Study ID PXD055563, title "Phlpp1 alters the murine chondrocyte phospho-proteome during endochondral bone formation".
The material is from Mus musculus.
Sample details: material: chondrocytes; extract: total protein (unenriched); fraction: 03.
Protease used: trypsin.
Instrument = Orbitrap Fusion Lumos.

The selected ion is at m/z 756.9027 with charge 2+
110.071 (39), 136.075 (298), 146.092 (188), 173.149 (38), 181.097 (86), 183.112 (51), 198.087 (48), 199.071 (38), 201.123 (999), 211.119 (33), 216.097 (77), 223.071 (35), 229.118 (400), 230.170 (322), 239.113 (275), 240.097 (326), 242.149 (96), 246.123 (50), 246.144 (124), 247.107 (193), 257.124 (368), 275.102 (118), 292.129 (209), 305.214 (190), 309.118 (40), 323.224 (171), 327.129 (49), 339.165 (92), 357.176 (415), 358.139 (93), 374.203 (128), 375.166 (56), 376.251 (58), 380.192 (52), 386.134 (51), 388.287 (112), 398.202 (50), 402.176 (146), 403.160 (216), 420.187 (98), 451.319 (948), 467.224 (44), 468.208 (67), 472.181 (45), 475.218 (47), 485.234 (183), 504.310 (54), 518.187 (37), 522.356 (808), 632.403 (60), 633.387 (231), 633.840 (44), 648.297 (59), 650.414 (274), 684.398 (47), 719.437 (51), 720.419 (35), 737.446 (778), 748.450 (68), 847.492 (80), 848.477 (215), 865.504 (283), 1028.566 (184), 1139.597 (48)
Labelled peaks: [(451.319, "y1"), (522.356, "y2"), (650.414, "y3"), (737.446, "y4"), (865.504, "y5"), (1028.566, "y6"), (229.118, "b2"), (357.176, "b3"), (485.234, "b4"), (648.297, "b5"), (632.403, "y3-H2O"), (633.387, "y3-NH3"), (719.437, "y4-H2O"), (720.419, "y4-NH3"), (847.492, "y5-H2O"), (848.477, "y5-NH3"), (1139.597, "y7-NH3"), (633.840, "y8-H2O 2+"), (339.165, "b3-H2O"), (467.224, "b4-H2O"), (468.208, "b4-NH3"), (201.123, "a2"), (198.087, "internal-QS-H2O"), (216.097, "internal-QS"), (242.149, "internal-LQ"), (257.124, "internal-QQ"), (292.129, "internal-QY"), (420.187, "internal-QQY"), (136.075, "Y immonium"), (305.214, "whole tag")]
Proposed sequence: DLQQYQSQAK(tmtpro)
ID confidence: very high, 99%
Modifications: a TMTpro tag on K10
Theoretical neutral mass: 1511.7905 Da
Precursor mass error: +0.3 ppm
Share of listed intensity explained: 69%
Backbone bonds with an ion: 8 of 9
Source protein: Vesicle-trafficking protein SEC22b (Sec22b, O08547)
Residues: 29-38
Order taken from the database: D1-L2